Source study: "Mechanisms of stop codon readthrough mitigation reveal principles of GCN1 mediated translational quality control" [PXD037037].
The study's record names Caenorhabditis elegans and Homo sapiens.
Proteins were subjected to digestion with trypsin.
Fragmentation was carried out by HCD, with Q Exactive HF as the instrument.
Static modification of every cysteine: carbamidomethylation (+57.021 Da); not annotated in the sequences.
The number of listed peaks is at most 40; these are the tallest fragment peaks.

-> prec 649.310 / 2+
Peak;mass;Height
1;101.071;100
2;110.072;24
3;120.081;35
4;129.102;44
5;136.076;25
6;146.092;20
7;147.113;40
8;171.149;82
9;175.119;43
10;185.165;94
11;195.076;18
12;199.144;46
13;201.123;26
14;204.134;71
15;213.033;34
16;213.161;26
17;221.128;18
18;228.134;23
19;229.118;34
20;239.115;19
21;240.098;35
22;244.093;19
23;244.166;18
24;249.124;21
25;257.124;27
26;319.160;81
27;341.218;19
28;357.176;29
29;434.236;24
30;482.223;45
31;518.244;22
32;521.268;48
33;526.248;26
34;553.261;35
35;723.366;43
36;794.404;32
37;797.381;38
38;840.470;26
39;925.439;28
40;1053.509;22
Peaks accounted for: 101.07 is Q immonium, 129.10 is y1-H2O, 136.08 is Y immonium, 147.11 is y1, 201.12 is a2, 204.13 is y2, 229.12 is b2, 319.16 is y3, 357.18 is b3, 482.22 is y4, 553.26 is y5, 723.37 is y7, 794.40 is y8
Candidates:
1) LDQM[+15.9949]AGLAYN[+0.9840]GK - 0.99
PTMs: oxidation on M4 and deamidation on N10 | Formula: C55H88N14O20S | Explained intensity: 41% | Backbone bonds with an ion: 9 of 11 | From protein: Uncharacterized protein C44B7.5 (C44B7.5, Q18594) | Position in protein: 108-119 | Protein's organism: Caenorhabditis elegans